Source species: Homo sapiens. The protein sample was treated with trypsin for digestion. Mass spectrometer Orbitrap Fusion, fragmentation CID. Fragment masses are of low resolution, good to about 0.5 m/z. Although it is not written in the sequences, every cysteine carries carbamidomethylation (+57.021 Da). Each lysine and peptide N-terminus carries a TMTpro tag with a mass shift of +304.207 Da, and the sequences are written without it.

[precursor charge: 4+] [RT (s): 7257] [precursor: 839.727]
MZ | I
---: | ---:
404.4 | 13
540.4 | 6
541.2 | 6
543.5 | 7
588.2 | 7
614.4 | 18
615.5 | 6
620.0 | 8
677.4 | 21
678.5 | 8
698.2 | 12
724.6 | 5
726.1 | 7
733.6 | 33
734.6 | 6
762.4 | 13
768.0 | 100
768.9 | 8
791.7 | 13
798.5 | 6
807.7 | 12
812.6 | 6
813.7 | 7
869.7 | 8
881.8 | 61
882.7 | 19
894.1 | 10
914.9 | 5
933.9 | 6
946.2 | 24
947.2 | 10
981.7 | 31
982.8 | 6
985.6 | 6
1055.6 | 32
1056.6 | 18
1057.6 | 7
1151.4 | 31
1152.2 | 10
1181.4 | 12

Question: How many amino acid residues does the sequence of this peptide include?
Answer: 23 residues.

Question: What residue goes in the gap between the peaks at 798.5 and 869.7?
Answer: Observed 71.2, residue mass 71.0, matched to alanine (A).

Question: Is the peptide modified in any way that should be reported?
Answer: No, nothing to report.

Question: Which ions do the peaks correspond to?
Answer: 677.4 [y3 +PEK], 620.0 [y5^2+ +EK], 726.1 [y7^2+ +LV], 881.8 [y10^2+ +PDV], 946.2 [y11^2+ +E], 981.7 [y12^2+ +A], 1151.4 [y15^2+ +PNQ], 768.0 [y15^3+], 791.7 [y16^3+ +A], 914.9 [y20^3+], 404.4 [b1 +V], 614.4 [b3 +PL], 798.5 [b5 +PS], 869.7 [b6 +A], 1055.6 [b8 +DA], 698.2 [b11^2+ +PNQ], 733.6 [b12^2+ +A], 724.6 [b12-18^2+], 615.5 [b3 13C], 678.5 [y3 13C], 1056.6 [b8 13C]

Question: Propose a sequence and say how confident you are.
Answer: VPLPSADAPNQAEPDVLVEKPEK, very high